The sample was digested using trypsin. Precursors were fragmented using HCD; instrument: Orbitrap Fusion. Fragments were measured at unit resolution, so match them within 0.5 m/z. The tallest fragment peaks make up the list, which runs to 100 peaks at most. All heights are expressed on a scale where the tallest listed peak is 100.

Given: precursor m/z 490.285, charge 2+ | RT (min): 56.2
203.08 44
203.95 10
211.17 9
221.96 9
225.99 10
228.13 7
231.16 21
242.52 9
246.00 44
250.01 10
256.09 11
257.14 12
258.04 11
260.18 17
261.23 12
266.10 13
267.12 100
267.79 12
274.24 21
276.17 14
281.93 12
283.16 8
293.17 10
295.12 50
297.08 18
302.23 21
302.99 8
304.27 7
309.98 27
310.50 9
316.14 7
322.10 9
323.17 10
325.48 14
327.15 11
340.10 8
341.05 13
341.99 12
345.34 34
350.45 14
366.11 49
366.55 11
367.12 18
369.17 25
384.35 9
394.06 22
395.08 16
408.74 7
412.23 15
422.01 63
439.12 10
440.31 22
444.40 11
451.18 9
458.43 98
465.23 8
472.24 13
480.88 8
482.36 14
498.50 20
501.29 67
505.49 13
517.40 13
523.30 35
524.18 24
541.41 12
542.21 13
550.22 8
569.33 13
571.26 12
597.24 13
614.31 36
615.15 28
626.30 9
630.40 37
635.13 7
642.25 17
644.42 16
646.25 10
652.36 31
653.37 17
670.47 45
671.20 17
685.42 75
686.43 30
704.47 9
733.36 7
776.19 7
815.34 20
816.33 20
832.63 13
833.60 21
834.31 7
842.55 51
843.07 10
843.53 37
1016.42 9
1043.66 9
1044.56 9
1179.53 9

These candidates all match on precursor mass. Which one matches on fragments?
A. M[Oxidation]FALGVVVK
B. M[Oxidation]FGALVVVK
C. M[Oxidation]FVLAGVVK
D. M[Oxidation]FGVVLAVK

Choice A (M[Oxidation]FALGVVVK). Matches among the b and y ions: 11 for A, 8 for B, 8 for C and 7 for D.

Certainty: high, 99%
Interpreted peaks:
a2: 267.12
y7: 685.42
y5: 501.29
b2: 295.12
b3: 366.11
y2: 246.00
y6: 614.31
y3: 345.34
y7+i: 686.43
y8: 832.63
y4: 444.40
y2-H2O: 228.13